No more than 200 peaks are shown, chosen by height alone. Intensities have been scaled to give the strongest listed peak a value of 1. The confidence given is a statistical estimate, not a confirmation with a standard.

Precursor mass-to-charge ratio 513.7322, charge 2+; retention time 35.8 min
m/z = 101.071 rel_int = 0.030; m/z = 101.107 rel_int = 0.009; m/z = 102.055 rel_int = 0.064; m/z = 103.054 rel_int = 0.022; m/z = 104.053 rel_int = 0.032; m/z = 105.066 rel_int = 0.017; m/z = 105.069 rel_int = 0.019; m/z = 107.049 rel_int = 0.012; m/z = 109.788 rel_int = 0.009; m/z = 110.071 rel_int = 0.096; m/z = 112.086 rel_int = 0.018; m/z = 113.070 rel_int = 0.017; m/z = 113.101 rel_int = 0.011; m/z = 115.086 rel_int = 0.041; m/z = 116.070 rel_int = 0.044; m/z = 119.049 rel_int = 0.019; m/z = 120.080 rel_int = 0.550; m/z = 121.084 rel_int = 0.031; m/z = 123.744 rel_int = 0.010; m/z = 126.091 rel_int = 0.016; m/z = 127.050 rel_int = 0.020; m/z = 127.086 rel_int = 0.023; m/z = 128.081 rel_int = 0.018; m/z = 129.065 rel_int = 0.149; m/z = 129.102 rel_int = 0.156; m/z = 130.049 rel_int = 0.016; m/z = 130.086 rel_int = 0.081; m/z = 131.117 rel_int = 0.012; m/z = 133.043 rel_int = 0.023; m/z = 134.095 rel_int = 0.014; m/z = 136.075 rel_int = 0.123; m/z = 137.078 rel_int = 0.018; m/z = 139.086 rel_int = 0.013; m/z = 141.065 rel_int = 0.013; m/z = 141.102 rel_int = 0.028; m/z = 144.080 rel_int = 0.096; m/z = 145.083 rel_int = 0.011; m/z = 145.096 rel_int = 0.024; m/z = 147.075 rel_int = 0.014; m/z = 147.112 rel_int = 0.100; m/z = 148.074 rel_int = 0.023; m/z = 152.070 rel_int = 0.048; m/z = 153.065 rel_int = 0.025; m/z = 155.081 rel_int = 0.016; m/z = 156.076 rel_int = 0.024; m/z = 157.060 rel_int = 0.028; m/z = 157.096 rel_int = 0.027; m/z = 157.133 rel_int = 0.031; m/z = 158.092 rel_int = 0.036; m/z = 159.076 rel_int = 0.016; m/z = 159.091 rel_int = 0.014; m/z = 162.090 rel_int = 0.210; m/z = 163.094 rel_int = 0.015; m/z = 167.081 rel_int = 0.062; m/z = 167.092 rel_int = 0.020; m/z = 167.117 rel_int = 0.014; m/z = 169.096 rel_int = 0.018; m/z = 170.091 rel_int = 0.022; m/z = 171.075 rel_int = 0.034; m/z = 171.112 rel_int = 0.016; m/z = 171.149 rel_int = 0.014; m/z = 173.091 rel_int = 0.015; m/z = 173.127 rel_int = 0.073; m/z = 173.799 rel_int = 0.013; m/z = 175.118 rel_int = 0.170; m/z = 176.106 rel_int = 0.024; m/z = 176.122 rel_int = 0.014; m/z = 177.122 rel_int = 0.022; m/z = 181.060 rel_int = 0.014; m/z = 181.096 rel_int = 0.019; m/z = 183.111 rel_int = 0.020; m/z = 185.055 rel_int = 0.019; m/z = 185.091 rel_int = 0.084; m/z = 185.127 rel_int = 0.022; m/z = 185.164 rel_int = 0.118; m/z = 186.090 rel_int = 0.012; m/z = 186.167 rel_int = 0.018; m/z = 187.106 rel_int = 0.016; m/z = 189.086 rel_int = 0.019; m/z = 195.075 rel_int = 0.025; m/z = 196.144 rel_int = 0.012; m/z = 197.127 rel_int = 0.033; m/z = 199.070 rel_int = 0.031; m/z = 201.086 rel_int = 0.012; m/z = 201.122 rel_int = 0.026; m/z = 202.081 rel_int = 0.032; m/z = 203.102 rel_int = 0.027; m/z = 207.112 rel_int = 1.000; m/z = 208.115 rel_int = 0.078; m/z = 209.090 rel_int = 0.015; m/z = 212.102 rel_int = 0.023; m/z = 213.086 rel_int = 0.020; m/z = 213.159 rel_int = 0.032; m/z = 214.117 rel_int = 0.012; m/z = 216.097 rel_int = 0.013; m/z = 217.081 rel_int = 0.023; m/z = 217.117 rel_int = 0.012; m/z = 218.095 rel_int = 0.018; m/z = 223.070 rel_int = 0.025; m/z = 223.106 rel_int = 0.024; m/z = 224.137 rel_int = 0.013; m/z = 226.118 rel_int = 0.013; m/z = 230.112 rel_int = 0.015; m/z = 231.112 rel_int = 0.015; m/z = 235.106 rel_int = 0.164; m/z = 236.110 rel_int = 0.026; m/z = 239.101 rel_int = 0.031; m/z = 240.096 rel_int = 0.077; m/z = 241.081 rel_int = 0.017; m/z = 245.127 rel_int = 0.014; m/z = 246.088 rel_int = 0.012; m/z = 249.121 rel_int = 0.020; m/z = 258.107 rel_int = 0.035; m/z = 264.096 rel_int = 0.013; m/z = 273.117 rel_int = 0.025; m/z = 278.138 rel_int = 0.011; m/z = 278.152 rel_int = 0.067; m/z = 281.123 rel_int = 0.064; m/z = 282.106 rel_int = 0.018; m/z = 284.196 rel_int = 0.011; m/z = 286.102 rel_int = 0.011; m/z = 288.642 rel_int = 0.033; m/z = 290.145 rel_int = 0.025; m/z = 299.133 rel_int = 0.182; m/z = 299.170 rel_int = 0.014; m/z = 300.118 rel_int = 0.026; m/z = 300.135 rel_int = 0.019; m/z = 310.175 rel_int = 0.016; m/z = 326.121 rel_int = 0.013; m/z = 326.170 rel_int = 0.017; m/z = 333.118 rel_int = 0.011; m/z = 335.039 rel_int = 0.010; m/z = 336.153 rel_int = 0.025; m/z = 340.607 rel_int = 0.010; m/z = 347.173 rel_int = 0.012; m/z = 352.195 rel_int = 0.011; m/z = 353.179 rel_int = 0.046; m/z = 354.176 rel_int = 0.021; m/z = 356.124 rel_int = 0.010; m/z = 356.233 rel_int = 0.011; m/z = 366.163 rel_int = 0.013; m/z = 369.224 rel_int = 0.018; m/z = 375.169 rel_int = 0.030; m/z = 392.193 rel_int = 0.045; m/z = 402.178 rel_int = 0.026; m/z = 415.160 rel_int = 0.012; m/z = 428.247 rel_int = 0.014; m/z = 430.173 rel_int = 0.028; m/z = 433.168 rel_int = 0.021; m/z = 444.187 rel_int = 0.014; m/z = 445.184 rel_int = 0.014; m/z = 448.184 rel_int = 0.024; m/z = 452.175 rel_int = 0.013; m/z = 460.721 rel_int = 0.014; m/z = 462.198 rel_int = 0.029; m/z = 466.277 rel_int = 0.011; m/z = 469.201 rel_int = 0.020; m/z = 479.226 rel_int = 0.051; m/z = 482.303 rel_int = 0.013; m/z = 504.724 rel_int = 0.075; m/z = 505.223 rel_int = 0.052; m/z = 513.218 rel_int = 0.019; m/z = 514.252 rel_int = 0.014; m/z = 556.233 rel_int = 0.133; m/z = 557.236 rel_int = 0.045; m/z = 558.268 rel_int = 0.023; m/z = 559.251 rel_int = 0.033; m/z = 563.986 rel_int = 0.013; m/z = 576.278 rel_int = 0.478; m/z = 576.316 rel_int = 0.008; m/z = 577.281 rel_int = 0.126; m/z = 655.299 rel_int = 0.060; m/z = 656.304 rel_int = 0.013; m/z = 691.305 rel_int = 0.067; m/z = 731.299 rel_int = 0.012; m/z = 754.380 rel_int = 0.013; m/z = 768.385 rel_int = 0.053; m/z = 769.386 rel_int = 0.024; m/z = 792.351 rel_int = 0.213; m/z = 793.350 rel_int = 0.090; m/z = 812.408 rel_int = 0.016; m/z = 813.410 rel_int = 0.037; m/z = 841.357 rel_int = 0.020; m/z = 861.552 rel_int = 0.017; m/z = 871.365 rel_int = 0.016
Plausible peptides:
* SFTDPSNMK | almost certain, 99%
Monoisotopic mass: 1025.4488 Da; Backbone bonds with an ion: 7 of 8; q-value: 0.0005; Precursor neutral mass: 1025.450 Da; Order taken from the database: S1-F2
Fragment annotation:
- immonium K, 101.11
- immonium M, 104.05
- immonium F, 120.08
- immonium F isotope, 121.08
- y1-H2O, 129.10
- y1-NH3, 130.09
- y1, 147.11
- PS-CO internal, 157.10
- PS-H2O internal, 167.08
- PS internal, 185.09
- TD-CO internal, 189.09
- TD-H2O internal, 199.07
- SN internal, 202.08
- a2, 207.11
- a2 isotope, 208.12
- DP internal, 213.09
- TD internal, 217.08
- NM-CO internal, 218.10
- y4-H2O++, 231.11
- b2, 235.11
- b2 isotope, 236.11
- NM internal, 246.09
- FT internal, 249.12
- y2, 278.15
- PSN-H2O internal, 281.12
- DPS-H2O internal, 282.11
- y5++, 288.64
- PSN internal, 299.13
- DPS internal, 300.12
- PSN internal isotope, 300.14
- SNM internal, 333.12
- b3, 336.15
- y3-NH3, 375.17
- y3, 392.19
- PSNM internal, 430.17
- b4-H2O, 433.17
- y4-NH3, 462.20
- y4, 479.23
- precursor-H2O++, 504.72
- precursor-H2O++ isotope, 505.22
- y5-H2O, 558.27
- y5-NH3, 559.25
- y5, 576.28
- y5 isotope, 577.28
- y6, 691.31
- b7-H2O, 731.30
- y7, 792.35
- y7 isotope, 793.35

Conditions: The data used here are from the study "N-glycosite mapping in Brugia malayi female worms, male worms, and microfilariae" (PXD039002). Sample species: Brugia malayi. Recorded for this sample: material: microfilariae; time: microfilariae; treatment: PNGase F deglycosylation in 18O water; extract: total tryptic peptides (no enrichment). The digesting enzyme was trypsin. MS instrument: Q Exactive | fragmentation: HCD.